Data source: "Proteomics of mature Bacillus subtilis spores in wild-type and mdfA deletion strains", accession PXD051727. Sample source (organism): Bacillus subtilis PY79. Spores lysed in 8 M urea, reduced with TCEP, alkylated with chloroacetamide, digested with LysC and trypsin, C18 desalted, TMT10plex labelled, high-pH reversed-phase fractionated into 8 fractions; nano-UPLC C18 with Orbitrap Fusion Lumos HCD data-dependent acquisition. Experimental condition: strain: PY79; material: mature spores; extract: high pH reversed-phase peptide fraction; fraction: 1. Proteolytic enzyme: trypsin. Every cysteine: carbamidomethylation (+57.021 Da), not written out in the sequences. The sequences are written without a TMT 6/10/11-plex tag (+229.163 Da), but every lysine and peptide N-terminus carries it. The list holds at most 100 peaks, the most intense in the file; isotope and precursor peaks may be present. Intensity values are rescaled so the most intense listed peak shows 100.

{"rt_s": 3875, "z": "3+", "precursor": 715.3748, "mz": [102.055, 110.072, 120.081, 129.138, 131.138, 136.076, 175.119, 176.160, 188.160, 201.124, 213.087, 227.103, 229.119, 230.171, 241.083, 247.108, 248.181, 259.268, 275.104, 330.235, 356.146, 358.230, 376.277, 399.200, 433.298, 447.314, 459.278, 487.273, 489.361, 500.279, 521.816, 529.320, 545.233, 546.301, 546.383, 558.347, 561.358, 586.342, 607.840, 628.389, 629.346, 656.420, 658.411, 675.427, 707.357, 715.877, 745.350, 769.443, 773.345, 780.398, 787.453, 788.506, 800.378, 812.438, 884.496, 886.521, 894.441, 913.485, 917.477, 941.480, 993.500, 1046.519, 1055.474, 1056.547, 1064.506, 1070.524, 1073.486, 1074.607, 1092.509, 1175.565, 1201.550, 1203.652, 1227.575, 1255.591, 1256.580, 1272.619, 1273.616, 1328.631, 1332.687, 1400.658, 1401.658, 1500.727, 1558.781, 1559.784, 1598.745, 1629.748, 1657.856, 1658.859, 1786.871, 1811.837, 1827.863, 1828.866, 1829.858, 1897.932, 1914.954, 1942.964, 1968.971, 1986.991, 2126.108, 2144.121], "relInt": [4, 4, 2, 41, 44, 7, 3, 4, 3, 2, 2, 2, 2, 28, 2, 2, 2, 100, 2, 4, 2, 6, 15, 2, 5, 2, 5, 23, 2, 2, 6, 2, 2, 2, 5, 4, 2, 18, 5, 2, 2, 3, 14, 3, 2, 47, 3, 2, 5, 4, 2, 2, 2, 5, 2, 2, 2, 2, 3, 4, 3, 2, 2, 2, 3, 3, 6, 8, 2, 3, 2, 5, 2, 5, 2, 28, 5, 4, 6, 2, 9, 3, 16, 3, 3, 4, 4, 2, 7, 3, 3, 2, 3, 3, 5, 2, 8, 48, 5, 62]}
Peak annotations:
imm. E: 102.055
tag reporter: 129.138
tag reporter: 131.138
imm. Y: 136.076
cleaved tag: 230.171
a1: 330.235
internal-PEE: 356.146
b1: 358.230
y1: 376.277
y2: 433.298
a2: 459.278
b2: 487.273
y3: 546.383
a3: 558.347
b3: 586.342
y4: 675.427
y5: 788.506
b5: 812.438
a6: 913.485
b6: 941.480
a7: 1064.506
b7: 1092.509
y8: 1203.652
y9: 1332.687
y11: 1558.781
y11+i: 1559.784
b11: 1598.745
y12: 1657.856
y12+i: 1658.859
prec: 2144.121
Candidate: QEVPEEEYTIELGK with a sodium ion in place of a proton (+21.982 Da); the site is not settled (good, 90%)